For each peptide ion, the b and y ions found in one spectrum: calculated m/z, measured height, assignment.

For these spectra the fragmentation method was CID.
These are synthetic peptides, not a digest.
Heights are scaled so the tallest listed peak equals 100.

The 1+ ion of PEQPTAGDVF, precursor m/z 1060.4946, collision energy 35
• m/z 355.161 I 17 = b3+
• m/z 452.214 I 5 = b4+
• m/z 508.240 I 2 = y5+
• m/z 553.262 I 22 = b5+
• m/z 609.288 I 1 = y6+
• m/z 624.299 I 24 = b6+
• m/z 681.320 I 12 = b7+
• m/z 706.341 I 100 = y7+
• m/z 796.347 I 68 = b8+
• m/z 834.399 I 19 = y8+
• m/z 895.416 I 99 = b9+

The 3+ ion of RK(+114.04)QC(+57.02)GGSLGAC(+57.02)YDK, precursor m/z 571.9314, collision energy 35
• m/z 262.140 I 2 = y2+
• m/z 264.156 I 2 = b3++
• m/z 344.171 I 6 = b4++
• m/z 372.682 I 5 = b5++
• m/z 399.246 I 2 = b2+
• m/z 401.193 I 8 = b6++
• m/z 413.692 I 10 = y7++
• m/z 425.203 I 4 = y3+
• m/z 444.709 I 20 = b7++
• m/z 457.208 I 3 = y8++
• m/z 485.719 I 1 = y9++
• m/z 501.251 I 75 = b8++
• m/z 514.229 I 2 = y10++
• m/z 527.305 I 8 = b3+
• m/z 529.762 I 20 = b9++
• m/z 585.234 I 11 = y4+
• m/z 594.245 I 4 = y11++
• m/z 645.296 I 5 = b11++
• m/z 656.271 I 14 = y5+
• m/z 658.274 I 1 = y12++
• m/z 687.336 I 4 = b4+
• m/z 713.292 I 100 = y6+
• m/z 726.827 I 4 = b12++
• m/z 744.357 I 16 = b5+
• m/z 784.341 I 13 = b13++
• m/z 801.378 I 6 = b6+
• m/z 826.376 I 18 = y7+
• m/z 888.410 I 4 = b7+
• m/z 913.408 I 7 = y8+
• m/z 970.430 I 5 = y9+
• m/z 1027.451 I 3 = y10+

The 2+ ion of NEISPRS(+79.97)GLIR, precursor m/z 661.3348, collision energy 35
• m/z 244.093 I 17 = b2+
• m/z 288.203 I 13 = y2+
• m/z 313.157 I 2 = y5++
• m/z 357.177 I 28 = b3+
• m/z 391.208 I 4 = y6++
• m/z 401.287 I 8 = y3+
• m/z 439.734 I 29 = y7++
• m/z 444.209 I 11 = b4+
• m/z 458.309 I 36 = y4+
• m/z 461.195 I 4 = b8++
• m/z 483.250 I 66 = y8++
• m/z 517.737 I 2 = b9++
• m/z 539.792 I 100 = y9++
• m/z 541.262 I 11 = b5+
• m/z 574.279 I 7 = b10++
• m/z 604.313 I 33 = y10++
• m/z 625.307 I 21 = y5+
• m/z 697.363 I 7 = b6+
• m/z 781.408 I 7 = y6+
• m/z 864.361 I 5 = b7+
• m/z 878.461 I 30 = y7+
• m/z 921.383 I 1 = b8+
• m/z 965.493 I 33 = y8+
• m/z 1034.467 I 7 = b9+
• m/z 1078.577 I 3 = y9+
• m/z 1147.551 I 15 = b10+

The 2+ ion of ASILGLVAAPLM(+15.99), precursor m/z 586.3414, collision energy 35
• m/z 376.190 I 20 = y3+
• m/z 385.245 I 2 = b4+
• m/z 442.266 I 2 = b5+
• m/z 447.227 I 23 = y4+
• m/z 518.264 I 24 = y5+
• m/z 555.350 I 74 = b6+
• m/z 617.333 I 100 = y6+
• m/z 654.419 I 19 = b7+
• m/z 725.456 I 20 = b8+
• m/z 730.417 I 2 = y7+
• m/z 787.438 I 4 = y8+
• m/z 796.493 I 16 = b9+
• m/z 900.522 I 2 = y9+
• m/z 1006.630 I 2 = b11+

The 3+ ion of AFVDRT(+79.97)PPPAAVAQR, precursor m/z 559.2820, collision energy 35
• m/z 175.119 I 5 = y1+
• m/z 187.611 I 1 = y3++
• m/z 219.113 I 21 = b2+
• m/z 237.145 I 1 = y4++
• m/z 272.664 I 4 = y5++
• m/z 295.158 I 2 = b5++
• m/z 303.178 I 4 = y2+
• m/z 308.182 I 2 = y6++
• m/z 318.181 I 9 = b3+
• m/z 356.709 I 17 = y7++
• m/z 374.215 I 21 = y3+
• m/z 385.665 I 15 = b6++
• m/z 405.235 I 22 = y8++
• m/z 433.208 I 3 = b4+
• m/z 434.192 I 26 = b7++
• m/z 453.761 I 56 = y9++
• m/z 473.283 I 21 = y4+
• m/z 482.718 I 19 = b8++
• m/z 531.244 I 82 = b9++
• m/z 544.320 I 39 = y5+
• m/z 566.763 I 5 = b10++
• m/z 589.309 I 10 = b5+
• m/z 602.282 I 25 = b11++
• m/z 615.357 I 23 = y6+
• m/z 622.319 I 12 = y11++
• m/z 651.816 I 11 = b12++
• m/z 679.832 I 80 = y12++
• m/z 687.334 I 5 = b13++
• m/z 712.410 I 30 = y7+
• m/z 729.367 I 100 = y13++
• m/z 751.364 I 4 = b14++
• m/z 770.323 I 22 = b6+
• m/z 802.901 I 10 = y14++
• m/z 809.463 I 9 = y8+
• m/z 867.376 I 8 = b7+
• m/z 906.516 I 7 = y9+
• m/z 964.429 I 4 = b8+
• m/z 1132.519 I 3 = b10+
• m/z 1203.556 I 1 = b11+

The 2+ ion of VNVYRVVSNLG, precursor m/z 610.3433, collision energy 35
• m/z 189.123 I 4 = y2+
• m/z 214.119 I 5 = b2+
• m/z 303.166 I 3 = y3+
• m/z 313.187 I 5 = b3+
• m/z 372.722 I 5 = y7++
• m/z 390.198 I 29 = y4+
• m/z 476.250 I 2 = b4+
• m/z 489.267 I 7 = y5+
• m/z 503.788 I 2 = y9++
• m/z 516.285 I 46 = b9++
• m/z 560.809 I 1 = y10++
• m/z 572.827 I 100 = b10++
• m/z 588.335 I 7 = y6+
• m/z 632.352 I 4 = b5+
• m/z 731.420 I 13 = b6+
• m/z 744.436 I 5 = y7+
• m/z 830.488 I 85 = b7+
• m/z 907.500 I 14 = y8+
• m/z 917.520 I 14 = b8+
• m/z 1006.568 I 10 = y9+
• m/z 1031.563 I 23 = b9+

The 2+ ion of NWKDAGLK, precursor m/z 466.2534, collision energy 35
• m/z 147.113 I 29 = y1+
• m/z 194.631 I 1 = y4++
• m/z 252.145 I 5 = y5++
• m/z 260.197 I 20 = y2+
• m/z 301.130 I 42 = b2+
• m/z 308.148 I 5 = b5++
• m/z 316.192 I 17 = y6++
• m/z 317.218 I 12 = y3+
• m/z 336.659 I 33 = b6++
• m/z 388.255 I 97 = y4+
• m/z 393.201 I 17 = b7++
• m/z 409.232 I 82 = y7++
• m/z 429.224 I 21 = b3+
• m/z 503.282 I 3 = y5+
• m/z 544.251 I 3 = b4+
• m/z 615.289 I 16 = b5+
• m/z 631.377 I 100 = y6+
• m/z 672.310 I 54 = b6+
• m/z 785.394 I 29 = b7+
• m/z 817.457 I 14 = y7+

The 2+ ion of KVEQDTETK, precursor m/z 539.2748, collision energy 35
• m/z 228.171 I 19 = b2+
• m/z 243.140 I 3 = b4++
• m/z 248.160 I 77 = y2+
• m/z 297.142 I 13 = y5++
• m/z 351.177 I 6 = b6++
• m/z 357.213 I 19 = b3+
• m/z 377.203 I 16 = y3+
• m/z 415.698 I 6 = b7++
• m/z 425.693 I 23 = y7++
• m/z 466.222 I 13 = b8++
• m/z 475.227 I 19 = y8++
• m/z 478.251 I 29 = y4+
• m/z 485.272 I 19 = b4+
• m/z 600.299 I 55 = b5+
• m/z 701.346 I 10 = b6+
• m/z 721.336 I 32 = y6+
• m/z 830.389 I 61 = b7+
• m/z 850.379 I 100 = y7+
• m/z 931.437 I 13 = b8+
• m/z 949.447 I 55 = y8+

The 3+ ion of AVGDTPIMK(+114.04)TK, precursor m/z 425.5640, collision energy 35
• m/z 171.113 I 13 = b2+
• m/z 248.160 I 4 = y2+
• m/z 311.173 I 6 = y4++
• m/z 343.161 I 1 = b4+
• m/z 416.241 I 9 = y6++
• m/z 444.209 I 2 = b5+
• m/z 466.765 I 9 = y7++
• m/z 490.298 I 7 = y3+
• m/z 514.266 I 3 = b9++
• m/z 524.279 I 2 = y8++
• m/z 541.262 I 7 = b6+
• m/z 552.790 I 100 = y9++
• m/z 564.790 I 1 = b10++
• m/z 602.324 I 3 = y10++
• m/z 621.339 I 15 = y4+
• m/z 654.346 I 4 = b7+
• m/z 831.476 I 2 = y6+

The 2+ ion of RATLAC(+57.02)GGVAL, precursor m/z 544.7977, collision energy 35
• m/z 203.139 I 16 = y2+
• m/z 228.146 I 2 = b2+
• m/z 394.198 I 3 = b8++
• m/z 416.250 I 3 = y5+
• m/z 442.277 I 4 = b4+
• m/z 443.732 I 47 = b9++
• m/z 479.250 I 100 = b10++
• m/z 513.314 I 9 = b5+
• m/z 576.281 I 6 = y6+
• m/z 647.318 I 2 = y7+
• m/z 673.345 I 6 = b6+
• m/z 730.366 I 2 = b7+
• m/z 787.388 I 7 = b8+
• m/z 886.456 I 45 = b9+
• m/z 957.493 I 8 = b10+